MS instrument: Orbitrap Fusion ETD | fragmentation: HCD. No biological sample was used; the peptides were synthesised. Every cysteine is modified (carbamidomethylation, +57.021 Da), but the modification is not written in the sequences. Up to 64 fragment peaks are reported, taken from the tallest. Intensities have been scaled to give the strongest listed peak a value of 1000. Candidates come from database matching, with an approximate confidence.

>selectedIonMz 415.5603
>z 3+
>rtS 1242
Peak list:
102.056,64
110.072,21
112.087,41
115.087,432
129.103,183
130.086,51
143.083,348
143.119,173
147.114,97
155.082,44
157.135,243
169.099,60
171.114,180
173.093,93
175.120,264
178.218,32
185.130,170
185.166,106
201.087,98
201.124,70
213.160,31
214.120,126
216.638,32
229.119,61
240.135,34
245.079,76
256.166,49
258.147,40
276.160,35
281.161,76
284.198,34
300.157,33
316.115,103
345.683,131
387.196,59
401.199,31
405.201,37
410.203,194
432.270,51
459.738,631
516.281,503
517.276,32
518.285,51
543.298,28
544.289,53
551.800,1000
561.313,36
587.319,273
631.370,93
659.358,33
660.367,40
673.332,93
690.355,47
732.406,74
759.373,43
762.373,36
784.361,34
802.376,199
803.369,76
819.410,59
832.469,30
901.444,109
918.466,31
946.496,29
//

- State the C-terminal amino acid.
  R, that is, arginine.

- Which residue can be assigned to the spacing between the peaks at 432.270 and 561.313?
  The interval measures 129.043 and matches glutamate (E), residue mass 129.043.

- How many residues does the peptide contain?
  Peptide length = 11 residues.

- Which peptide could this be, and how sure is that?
  AAALVEEETRR (99%)

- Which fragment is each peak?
  - 102.056: immonium E
- 112.087: immonium R-NH3
- 115.087: a2
- 143.083: b2
- 157.135: AL-CO internal
- 175.120: y1
- 185.130: AL internal
- 185.166: LV-CO internal
- 201.124: VE-CO internal
- 213.160: LV internal
- 214.120: b3
- 216.638: y3++
- 229.119: VE internal
- 256.166: AAL internal
- 281.161: y4++
- 284.198: ALV internal
- 345.683: y5++
- 387.196: ETR internal
- 401.199: y6-H2O++
- 410.203: y6++
- 432.270: y3
- 459.738: y7++
- 516.281: y8++
- 543.298: y4-H2O
- 544.289: y4-NH3
- 551.800: y9++
- 561.313: y4
- 587.319: y10++
- 673.332: y5-NH3
- 690.355: y5
- 802.376: y6-NH3
- 803.369: y6-NH3 iso1
- 901.444: y7-NH3
- 918.466: y7